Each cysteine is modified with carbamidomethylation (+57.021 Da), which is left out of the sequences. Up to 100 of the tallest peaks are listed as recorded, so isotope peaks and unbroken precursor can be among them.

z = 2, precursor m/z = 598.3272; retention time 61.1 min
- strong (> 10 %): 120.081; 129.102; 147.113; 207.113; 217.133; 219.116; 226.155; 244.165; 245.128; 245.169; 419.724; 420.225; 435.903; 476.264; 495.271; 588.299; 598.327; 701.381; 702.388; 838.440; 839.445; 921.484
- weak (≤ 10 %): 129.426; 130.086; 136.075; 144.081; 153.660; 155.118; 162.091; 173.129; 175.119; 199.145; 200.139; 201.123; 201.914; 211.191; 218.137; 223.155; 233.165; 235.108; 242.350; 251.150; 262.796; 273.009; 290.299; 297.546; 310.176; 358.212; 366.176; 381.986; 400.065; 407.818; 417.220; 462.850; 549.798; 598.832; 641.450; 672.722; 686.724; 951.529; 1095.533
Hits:
#1 PFIHLDTQPK, 99%
PTMs: none
Molecular formula: C56H86N14O15
Monoisotopic mass: 1194.6397 Da
Precursor mass error: +0.1 ppm
Cleavages seen: 7 of 9
Source protein: Dolichyl-diphosphooligosaccharide--protein glycosyltransferase subunit OST5 (OST5, Q92316)
Species: Saccharomyces cerevisiae
Measured neutral mass: 1194.640 Da
Peptide ends: one end was not made by the enzyme
Identified fragments: 120.08 (F immonium), 129.10 (y1-H2O), 130.09 (y1-NH3), 147.11 (y1), 217.13 (a2), 218.14 (a2 13C), 223.16 (IH-CO internal), 226.16 (y2-H2O), 244.17 (y2), 245.13 (b2), 245.17 (y2 13C), 251.15 (IH internal), 358.21 (b3), 366.18 (HLD internal), 419.72 (y7 2+), 420.23 (y7 2+ 13C), 476.26 (y8 2+), 495.27 (b4), 549.80 (y9 2+), 588.30 (y5), 598.33 (parent 2+), 598.83 (parent 2+ 13C), 701.38 (y6), 702.39 (y6 13C), 838.44 (y7), 839.45 (y7 13C), 951.53 (y8)

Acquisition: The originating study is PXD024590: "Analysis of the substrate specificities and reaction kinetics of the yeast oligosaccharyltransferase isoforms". Sampled organism(s): Saccharomyces cerevisiae. Recorded for this sample: strain: BY4742 derivative; material: purified oligosaccharyltransferase complex; genotype: OST3 complex only (ost6 deletion, OST3 overexpression, OST4-1D4 tag); extract: tryptic peptides, EndoH deglycosylated. enzyme=trypsin. For these measurements the instrument was Q Exactive and fragmentation was done by HCD.